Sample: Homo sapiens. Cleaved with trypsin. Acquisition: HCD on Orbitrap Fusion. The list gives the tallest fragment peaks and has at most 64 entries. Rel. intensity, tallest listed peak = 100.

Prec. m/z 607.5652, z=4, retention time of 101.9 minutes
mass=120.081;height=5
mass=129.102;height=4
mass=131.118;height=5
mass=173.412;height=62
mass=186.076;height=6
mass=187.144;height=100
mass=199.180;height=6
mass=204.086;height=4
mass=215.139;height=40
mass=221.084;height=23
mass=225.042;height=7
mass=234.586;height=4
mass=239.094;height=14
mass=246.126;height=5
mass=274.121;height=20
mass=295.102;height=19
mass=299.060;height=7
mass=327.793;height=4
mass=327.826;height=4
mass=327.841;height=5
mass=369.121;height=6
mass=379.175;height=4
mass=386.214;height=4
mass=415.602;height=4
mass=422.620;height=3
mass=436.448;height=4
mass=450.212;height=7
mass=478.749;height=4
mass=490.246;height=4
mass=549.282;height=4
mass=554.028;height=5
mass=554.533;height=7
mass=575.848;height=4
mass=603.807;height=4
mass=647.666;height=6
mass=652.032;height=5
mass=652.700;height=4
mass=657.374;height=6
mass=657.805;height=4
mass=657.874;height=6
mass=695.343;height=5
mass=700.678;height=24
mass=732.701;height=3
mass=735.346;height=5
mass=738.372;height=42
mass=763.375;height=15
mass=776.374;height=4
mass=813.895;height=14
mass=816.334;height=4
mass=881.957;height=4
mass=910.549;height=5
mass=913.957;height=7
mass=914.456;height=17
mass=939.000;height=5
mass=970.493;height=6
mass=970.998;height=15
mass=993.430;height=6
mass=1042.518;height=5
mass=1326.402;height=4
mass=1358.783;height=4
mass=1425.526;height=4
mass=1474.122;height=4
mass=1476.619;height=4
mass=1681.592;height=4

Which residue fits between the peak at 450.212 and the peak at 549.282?
A gap of 99.070 fits valine (V), residue mass 99.068.

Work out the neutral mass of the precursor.
Neutral mass = 4 × (m/z − 1.00728) = 2426.232 Da.

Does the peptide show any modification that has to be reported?
Yes. The peptide carries the following: carbamidomethylation on C4 and oxidation on M20.

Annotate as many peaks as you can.
y3 +M(+15.99)GR at 379.175 | y4 +A at 450.212 | y5 +V at 549.282 | y7 +GE at 735.346 | y9 +EE at 993.430 | y13^3 at 490.246 | y14^2 +G at 763.375 | y15^2 +T at 813.895 | y17^2 +SL at 913.957 | y18^2 +L at 970.493 | y19^3 +C(+57.02) at 700.678 | y20^3 +L at 738.372 | y20^4 at 554.028 | b2 +TL at 215.139 | b20^3 at 732.701 | y4-CH4SO at 386.214 | y10-CH4SO at 1042.518 | y17-CH4SO^2 at 881.957 | a2 at 187.144 | int. LC(+57.02)-CO at 246.126 | int. LC(+57.02) at 274.121

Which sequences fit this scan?
#1 TLLC(+57.02)LSLTGPHKLEEGEVAM(+15.99)GR	0.99